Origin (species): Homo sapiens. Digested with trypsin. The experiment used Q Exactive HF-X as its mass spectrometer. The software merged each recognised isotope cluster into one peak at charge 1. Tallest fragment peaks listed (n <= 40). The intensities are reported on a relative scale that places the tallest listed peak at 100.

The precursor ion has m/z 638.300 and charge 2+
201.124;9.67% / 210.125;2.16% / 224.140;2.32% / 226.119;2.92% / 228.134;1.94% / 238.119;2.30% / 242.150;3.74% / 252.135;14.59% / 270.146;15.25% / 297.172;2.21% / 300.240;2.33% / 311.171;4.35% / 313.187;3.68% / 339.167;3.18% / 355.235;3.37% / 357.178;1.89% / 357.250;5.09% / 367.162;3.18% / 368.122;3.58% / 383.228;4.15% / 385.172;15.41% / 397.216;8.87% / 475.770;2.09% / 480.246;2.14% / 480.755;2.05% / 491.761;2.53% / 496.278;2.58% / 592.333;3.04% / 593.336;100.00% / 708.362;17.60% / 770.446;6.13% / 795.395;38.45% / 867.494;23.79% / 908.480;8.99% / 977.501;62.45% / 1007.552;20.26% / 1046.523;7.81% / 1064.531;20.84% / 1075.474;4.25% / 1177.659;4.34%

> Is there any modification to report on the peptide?
Yes, the following: phosphorylation on S3 and a heavy SILAC label on R11.

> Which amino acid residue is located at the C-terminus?
The residue is arginine (R).

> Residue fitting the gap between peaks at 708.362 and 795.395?
The gap equals 87.033 and corresponds to serine (S), which has a residue mass of 87.032.

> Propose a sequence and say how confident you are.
{"LSS[+79.9663]LSDPVSER[+6.0201]": 0.99}

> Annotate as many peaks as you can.
397.216 = y3+ | 496.278 = y4+ | 593.336 = y5+ | 297.172 = y5++ | 708.362 = y6+ | 795.395 = y7+ | 908.480 = y8+ | 1075.474 = y9+ | 201.124 = b2+ | 368.122 = b3+ | 977.501 = y9-H3PO4+ | 1064.531 = y10-H3PO4+ | 270.146 = b3-H3PO4+ | 383.228 = b4-H3PO4+

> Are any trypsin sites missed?
Count: 0.

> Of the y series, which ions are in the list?
y3, y4, y5, y6, y7, y8 and y9.

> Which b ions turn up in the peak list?
b2 and b3.